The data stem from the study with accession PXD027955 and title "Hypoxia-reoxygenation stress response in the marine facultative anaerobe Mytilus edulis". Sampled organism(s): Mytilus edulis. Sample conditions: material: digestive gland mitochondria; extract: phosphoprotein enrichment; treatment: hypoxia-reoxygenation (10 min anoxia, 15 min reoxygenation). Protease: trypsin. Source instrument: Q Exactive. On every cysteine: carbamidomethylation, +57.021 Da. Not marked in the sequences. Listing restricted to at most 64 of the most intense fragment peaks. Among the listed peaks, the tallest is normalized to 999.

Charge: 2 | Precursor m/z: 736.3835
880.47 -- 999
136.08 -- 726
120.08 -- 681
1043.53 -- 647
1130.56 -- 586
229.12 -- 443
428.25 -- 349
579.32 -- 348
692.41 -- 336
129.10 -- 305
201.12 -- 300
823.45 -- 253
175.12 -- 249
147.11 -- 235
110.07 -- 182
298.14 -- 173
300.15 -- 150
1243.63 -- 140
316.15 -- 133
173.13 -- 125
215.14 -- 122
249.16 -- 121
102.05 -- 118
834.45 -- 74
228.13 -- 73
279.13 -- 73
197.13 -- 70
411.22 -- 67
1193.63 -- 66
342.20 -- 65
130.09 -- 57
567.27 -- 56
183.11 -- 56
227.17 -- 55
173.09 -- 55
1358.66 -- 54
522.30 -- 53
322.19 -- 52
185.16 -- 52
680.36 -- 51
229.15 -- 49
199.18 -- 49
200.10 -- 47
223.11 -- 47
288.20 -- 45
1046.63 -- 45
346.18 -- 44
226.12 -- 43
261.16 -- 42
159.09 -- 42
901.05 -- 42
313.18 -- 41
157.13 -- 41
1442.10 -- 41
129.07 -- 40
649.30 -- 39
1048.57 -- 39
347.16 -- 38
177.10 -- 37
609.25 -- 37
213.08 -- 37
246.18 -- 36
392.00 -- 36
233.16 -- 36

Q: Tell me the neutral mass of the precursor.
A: 1470.752 Da, the result of (m/z minus 1.00728) times 2.

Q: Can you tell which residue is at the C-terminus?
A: Arginine (R)

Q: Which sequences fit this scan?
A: LDLSYGMLGSIFR [99%]

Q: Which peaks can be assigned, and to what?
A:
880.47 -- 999 y8
136.08 -- 726 immonium Y
120.08 -- 681 immonium F
1043.53 -- 647 y9
1130.56 -- 586 y10
229.12 -- 443 b2
428.25 -- 349 unassigned
579.32 -- 348 y5
692.41 -- 336 y6
129.10 -- 305 unassigned
201.12 -- 300 a2
823.45 -- 253 y7
175.12 -- 249 y1
147.11 -- 235 unassigned
110.07 -- 182 unassigned
298.14 -- 173 internal-DLS-H2O
300.15 -- 150 unassigned
1243.63 -- 140 unassigned
316.15 -- 133 internal-DLS
173.13 -- 125 unassigned
215.14 -- 122 unassigned
249.16 -- 121 unassigned
102.05 -- 118 unassigned
834.45 -- 74 unassigned
228.13 -- 73 unassigned
279.13 -- 73 unassigned
197.13 -- 70 unassigned
411.22 -- 67 b4-H2O
1193.63 -- 66 unassigned
342.20 -- 65 b3
130.09 -- 57 unassigned
567.27 -- 56 unassigned
183.11 -- 56 unassigned
227.17 -- 55 unassigned
173.09 -- 55 unassigned
1358.66 -- 54 unassigned
522.30 -- 53 y4
322.19 -- 52 y2
185.16 -- 52 unassigned
680.36 -- 51 unassigned
229.15 -- 49 unassigned
199.18 -- 49 unassigned
200.10 -- 47 unassigned
223.11 -- 47 unassigned
288.20 -- 45 unassigned
1046.63 -- 45 unassigned
346.18 -- 44 unassigned
226.12 -- 43 unassigned
261.16 -- 42 internal-IF
159.09 -- 42 unassigned
901.05 -- 42 unassigned
313.18 -- 41 unassigned
157.13 -- 41 unassigned
1442.10 -- 41 unassigned
129.07 -- 40 unassigned
649.30 -- 39 unassigned
1048.57 -- 39 unassigned
347.16 -- 38 unassigned
177.10 -- 37 unassigned
609.25 -- 37 unassigned
213.08 -- 37 unassigned
246.18 -- 36 unassigned
392.00 -- 36 unassigned
233.16 -- 36 internal-IF-CO

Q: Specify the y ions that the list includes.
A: y1, y2, y4, y5, y6, y7, y8, y9 and y10.

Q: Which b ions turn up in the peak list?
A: b2 and b3.

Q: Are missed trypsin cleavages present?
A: Missed sites: 0.